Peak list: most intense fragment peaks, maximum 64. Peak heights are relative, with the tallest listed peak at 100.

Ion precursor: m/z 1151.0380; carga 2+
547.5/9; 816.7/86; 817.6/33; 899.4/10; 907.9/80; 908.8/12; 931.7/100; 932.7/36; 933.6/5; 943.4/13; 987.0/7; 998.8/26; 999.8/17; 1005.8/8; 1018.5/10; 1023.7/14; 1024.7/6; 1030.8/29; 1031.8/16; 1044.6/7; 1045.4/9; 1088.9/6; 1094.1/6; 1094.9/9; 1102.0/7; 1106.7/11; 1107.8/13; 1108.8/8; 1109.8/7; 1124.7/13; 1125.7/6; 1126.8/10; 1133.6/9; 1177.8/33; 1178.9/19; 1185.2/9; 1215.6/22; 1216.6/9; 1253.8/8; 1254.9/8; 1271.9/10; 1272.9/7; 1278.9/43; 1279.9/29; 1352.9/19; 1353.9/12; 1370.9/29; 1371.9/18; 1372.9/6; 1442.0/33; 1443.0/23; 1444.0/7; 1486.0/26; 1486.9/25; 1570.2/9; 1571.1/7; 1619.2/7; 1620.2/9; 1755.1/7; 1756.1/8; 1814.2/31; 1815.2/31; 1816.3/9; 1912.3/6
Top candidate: VDDSAPFQYTFVDPTAGVESR (0.99)
Precursor error: +0.8 ppm
Bond coverage: 11 of 20
Order taken from the database: D2-S4, P6-F7, P14-A16, G17-R21
Peak identities: y5 at 547.5, y8 at 816.7, y9 at 931.7, y10 at 1030.8, y11 at 1177.8, y12 at 1278.9, y13 at 1442.0, y14 at 1570.2, y16 at 1814.2, y16²⁺ at 907.9, y17²⁺ at 943.4, y20²⁺ at 1102.0, b9 at 1023.7, b10 at 1124.7, b11 at 1271.9, b12 at 1370.9, b13 at 1486.0, b16 at 1755.1, b9-H2O at 1005.8, b10-H2O at 1106.7, b11-H2O at 1253.8, b11-NH3 at 1254.9, b12-H2O at 1352.9, y8 M+1 at 817.6, y9 M+1 at 932.7, b9 M+1 at 1024.7, y10 M+1 at 1031.8, b10 M+1 at 1125.7, y11 M+1 at 1178.9, b11 M+1 at 1272.9, y12 M+1 at 1279.9, b12-H2O M+1 at 1353.9, b12 M+1 at 1371.9, y13 M+1 at 1443.0, b13 M+1 at 1486.9, y14 M+1 at 1571.1, b16 M+1 at 1756.1, y16 M+1 at 1815.2

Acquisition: This one is from Selaginella moellendorffii. Recorded for this sample: run type: fraction series; material: green tissue; extract: native protein extract, size exclusion chromatography; fraction: SEC fraction 26. Proteins were subjected to digestion with trypsin. The data come from Orbitrap Fusion Lumos. Fragments were measured at unit resolution, so match them within 0.5 m/z.